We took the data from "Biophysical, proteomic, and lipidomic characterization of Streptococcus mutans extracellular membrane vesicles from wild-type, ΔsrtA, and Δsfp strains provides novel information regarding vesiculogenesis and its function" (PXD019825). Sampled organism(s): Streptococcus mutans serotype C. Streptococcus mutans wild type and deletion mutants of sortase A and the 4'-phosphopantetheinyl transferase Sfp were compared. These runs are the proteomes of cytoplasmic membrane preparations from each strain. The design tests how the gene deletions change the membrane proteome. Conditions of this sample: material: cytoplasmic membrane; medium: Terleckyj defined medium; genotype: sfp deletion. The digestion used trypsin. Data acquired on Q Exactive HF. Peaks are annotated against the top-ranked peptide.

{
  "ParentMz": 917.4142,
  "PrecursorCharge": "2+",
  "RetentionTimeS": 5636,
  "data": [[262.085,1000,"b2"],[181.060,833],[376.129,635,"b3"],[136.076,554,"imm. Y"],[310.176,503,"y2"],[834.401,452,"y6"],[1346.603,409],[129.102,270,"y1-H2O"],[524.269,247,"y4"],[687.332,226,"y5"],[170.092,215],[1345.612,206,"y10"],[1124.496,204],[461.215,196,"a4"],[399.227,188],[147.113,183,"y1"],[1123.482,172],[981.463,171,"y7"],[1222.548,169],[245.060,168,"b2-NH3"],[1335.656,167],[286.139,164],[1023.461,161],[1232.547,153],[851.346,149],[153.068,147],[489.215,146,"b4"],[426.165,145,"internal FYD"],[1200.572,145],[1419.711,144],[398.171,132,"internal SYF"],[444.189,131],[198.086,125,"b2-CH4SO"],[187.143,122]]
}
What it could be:
1. NM(ox)NINSYFFYDVYK, probability 99%
Molecular formula: C86H116N18O25S
Mass error: +3.2 ppm
Share of listed intensity explained: 59%
Bond coverage: 9 of 13
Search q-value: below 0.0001
Precursor neutral mass: 1832.814 Da
Residues the ladder does not order: N1-M2, N5-Y7, D11-V12